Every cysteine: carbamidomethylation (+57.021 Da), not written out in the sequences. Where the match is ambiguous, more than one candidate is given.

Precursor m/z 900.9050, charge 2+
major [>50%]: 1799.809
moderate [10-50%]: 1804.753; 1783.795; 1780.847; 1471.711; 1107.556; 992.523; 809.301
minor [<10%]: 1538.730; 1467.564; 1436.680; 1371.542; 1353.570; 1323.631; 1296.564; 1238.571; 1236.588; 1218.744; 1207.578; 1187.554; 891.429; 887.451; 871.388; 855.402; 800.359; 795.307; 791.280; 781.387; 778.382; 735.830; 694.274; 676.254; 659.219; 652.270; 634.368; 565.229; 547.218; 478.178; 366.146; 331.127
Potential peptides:
#1 NSEFSEDPNFGFSVPK 99%
Modified residues: none; Monoisotopic mass: 1799.8002 Da; Mass error: -2.7 ppm; Share of listed intensity explained: 30%; Backbone bonds with an ion: 7 of 15; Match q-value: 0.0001
Assignments: b3+ at 331.127; b5-H2O+ at 547.218; b5+ at 565.229; y6+ at 634.368; b6-H2O+ at 676.254; b6+ at 694.274; b7-H2O+ at 791.280; b7+ at 809.301; y9+ at 992.523; y10+ at 1107.556; y11+ at 1236.588; y12+ at 1323.631; b12+ at 1371.542

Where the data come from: The analysed material came from Phytophthora nicotianae. Sample conditions: material: zoospore flagella membrane fraction; time: zoospore stage; medium: V8 liquid medium, then 2% water agar for 7 days, zoospores released in water; extract: membrane-enriched (Mem-PER), SDS-PAGE gel band in-gel tryptic digest. Protein digestion was performed with trypsin. Note that the instrument was timsTOF Pro.